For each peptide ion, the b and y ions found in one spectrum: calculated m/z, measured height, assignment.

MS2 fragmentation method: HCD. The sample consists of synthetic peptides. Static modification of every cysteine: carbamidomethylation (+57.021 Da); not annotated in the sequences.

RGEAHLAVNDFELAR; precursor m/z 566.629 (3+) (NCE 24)
175.119 30 y1
246.156 20 y2
276.138 440 b5++
332.680 589 b6++
343.172 30 b3
359.240 50 y3
368.198 999 b7++
414.210 30 b4
417.733 350 b8++
432.714 10 y7++
474.754 160 b9++
482.248 30 y8++
488.283 60 y4
532.268 220 b10++
551.268 340 b5
574.309 50 y10++
605.802 30 b11++
635.351 140 y5
664.353 30 b6
670.323 50 b12++
678.357 30 y12++
726.865 20 b13++
735.390 40 b7
750.378 100 y6
834.458 20 b8
864.421 300 y7
963.489 190 y8
1034.526 170 y9
1147.611 30 y10

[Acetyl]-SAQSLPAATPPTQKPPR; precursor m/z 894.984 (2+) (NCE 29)
175.119 20 y1
201.087 20 b2
272.172 20 y2
329.146 130 b3
369.224 160 y3
416.178 270 b4
460.769 80 y8++
497.319 20 y4
529.262 30 b5
630.857 300 y12++
687.399 40 y13++
697.352 10 b7
730.915 10 y14++
768.389 10 b8
823.478 20 y7
920.531 460 y8
1021.579 150 y9
1092.616 80 y10
1163.653 60 y11
1260.706 999 y12
1373.790 30 y13
1460.822 30 y14

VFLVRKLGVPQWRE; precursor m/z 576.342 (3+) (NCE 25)
247.144 444 b2
358.180 999 y5++
506.837 222 b9++
684.399 111 y11++
715.352 666 y5
740.941 777 y12++
814.475 333 y13++
1012.667 222 b9

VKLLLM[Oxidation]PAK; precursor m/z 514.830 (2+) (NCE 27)
147.113 50 y1
228.171 340 b2
315.203 160 y3
341.255 110 b3
454.339 40 b4
462.238 80 y4
465.296 400 y8++
567.423 30 b5
575.322 180 y5
688.406 320 y6
714.458 50 b6
801.490 999 y7
882.548 20 b8
929.585 30 y8

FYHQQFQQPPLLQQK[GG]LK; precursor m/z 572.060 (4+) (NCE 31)
147.113 130 y1
260.197 110 y2
352.661 40 b5++
426.195 80 b6++
448.198 70 b3
490.225 160 b7++
502.335 220 y3
541.340 210 y8++
554.254 310 b8++
576.257 50 b4
589.866 999 y9++
602.780 140 b9++
630.393 330 y4
651.307 50 b10++
704.315 210 b5
707.849 90 b11++
758.452 260 y5
851.383 130 b6
871.536 170 y6
979.442 180 b7
984.620 40 y7
1081.673 90 y8
1107.501 180 b8
1178.726 50 y9

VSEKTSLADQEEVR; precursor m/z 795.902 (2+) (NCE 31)
175.119 220 y1
187.108 90 b2
274.187 170 y2
316.150 50 b3
403.230 50 y3
444.245 140 b4
532.273 60 y4
545.293 200 b5
574.283 40 y10++
632.325 80 b6
638.331 360 y11++
660.331 370 y5
702.852 90 y12++
745.409 80 b7
746.368 240 y13++
775.358 310 y6
846.395 589 y7
931.473 50 b9
959.479 260 y8
1046.511 829 y9
1147.559 999 y10
1275.654 70 y11

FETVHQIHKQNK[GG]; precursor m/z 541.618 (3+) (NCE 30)
261.156 80 y1
277.118 380 b2
371.680 10 b6++
375.199 40 y2
378.166 80 b3
384.709 20 y5++
503.257 20 y3
505.281 30 y7++
560.799 10 b9++
573.810 350 y8++
623.344 150 y9++
624.828 20 b10++
631.352 70 y4
673.868 999 y10++
681.849 80 b11++
738.389 310 y11++
742.352 30 b6
768.411 70 y5
855.436 20 b7
881.495 50 y6
992.495 30 b8
1009.554 30 y7
1146.613 10 y8

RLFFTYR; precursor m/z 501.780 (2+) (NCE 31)
175.119 999 y1
270.192 60 b2
333.192 20 b5++
338.182 80 y2
417.261 140 b3
439.230 70 y3
564.329 260 b4
586.298 150 y4
665.377 500 b5
733.367 450 y5
828.440 350 b6
846.451 569 y6

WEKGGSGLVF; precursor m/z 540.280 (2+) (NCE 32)
166.086 949 y1
265.155 330 y2
316.129 80 b2
351.664 20 b7++
408.206 60 b8++
444.224 30 b3
558.267 40 b5
645.299 30 b6
702.321 290 b7
764.430 90 y8
815.405 999 b8
893.473 40 y9
914.473 190 b9

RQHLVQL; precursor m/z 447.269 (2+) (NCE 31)
132.102 100 y1
260.160 130 y2
268.159 500 b4++
285.167 50 b2
317.693 220 b5++
359.229 20 y3
381.722 170 b6++
422.226 999 b3
535.310 729 b4
634.378 749 b5
762.437 80 b6

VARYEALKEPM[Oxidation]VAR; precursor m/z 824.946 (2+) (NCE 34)
171.113 111 b2
175.119 888 y1
246.156 185 y2
327.214 555 b3
345.224 148 y3
490.277 74 b4
589.313 481 y5
619.320 407 b5
690.357 111 b6
702.371 74 b12++
718.355 148 y6
737.890 74 b13++
803.441 259 b7
931.536 444 b8
959.534 74 y8
1030.571 111 y9
1060.579 999 b9
1322.677 111 y11

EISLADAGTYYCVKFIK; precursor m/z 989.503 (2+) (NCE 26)
147.113 170 y1
243.134 220 b2
260.197 130 y2
330.166 340 b3
407.265 300 y3
443.250 120 b4
514.287 180 b5
535.360 340 y4
629.314 200 b6
634.429 90 y5
639.831 40 y10++
675.350 140 y11++
700.351 140 b7
732.863 130 y12++
757.373 60 b8
768.382 160 y13++
794.459 210 y6
824.924 300 y14++
858.420 60 b9
859.908 110 b15++
868.440 759 y15++
924.982 60 y16++
957.523 290 y7
1120.586 350 y8
1221.634 250 y9
1278.655 999 y10
1349.692 629 y11
1464.719 819 y12
1535.756 629 y13
1648.840 60 y14
1735.872 150 y15
1831.894 60 b16